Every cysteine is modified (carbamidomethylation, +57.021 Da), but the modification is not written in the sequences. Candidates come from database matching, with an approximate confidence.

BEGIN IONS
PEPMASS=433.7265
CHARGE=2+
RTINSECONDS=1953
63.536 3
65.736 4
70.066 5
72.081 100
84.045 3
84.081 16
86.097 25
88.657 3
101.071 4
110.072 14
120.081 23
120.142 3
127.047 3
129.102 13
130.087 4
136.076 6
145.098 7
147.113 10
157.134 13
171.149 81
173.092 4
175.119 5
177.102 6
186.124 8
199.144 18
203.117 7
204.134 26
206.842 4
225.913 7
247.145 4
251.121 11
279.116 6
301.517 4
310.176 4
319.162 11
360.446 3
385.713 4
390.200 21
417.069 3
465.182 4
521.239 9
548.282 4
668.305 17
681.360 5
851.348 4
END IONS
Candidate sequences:
  VVFMADGK | 99%
Modifications: none; Chemical formula: C39H63N9O11S; Calculated monoisotopic mass: 865.4368 Da; Share of listed intensity explained: 72%; Bonds covered: 6 of 7; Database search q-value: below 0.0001; Protein: Amino acid ABC transporter ATP-binding protein (OGH68_27330, A0ABY6IF47); Location: 224-231; Species: Streptomyces peucetius; Precursor neutral mass: 865.438 Da; Order taken from the database: none
Fragment assignments:
72.081	Imm-V
171.149	a2
204.134	y2
120.081	Imm-F
390.200	y4
199.144	b2
668.305	y6
84.081	Imm-K-NH3
129.102	y1-H2O
251.121	internal-FM-CO
319.162	y3
147.113	y1
521.239	y5
186.124	y2-H2O
279.116	internal-FM
548.282	b5
465.182	internal-FMAD
130.087	y1-NH3
247.145	internal-VF

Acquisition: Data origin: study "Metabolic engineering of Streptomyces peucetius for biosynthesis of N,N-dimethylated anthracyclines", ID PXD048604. Sample origin: Streptomyces peucetius subsp. caesius. Protease for the digest: trypsin. Run on Q Exactive HF, fragmented with HCD.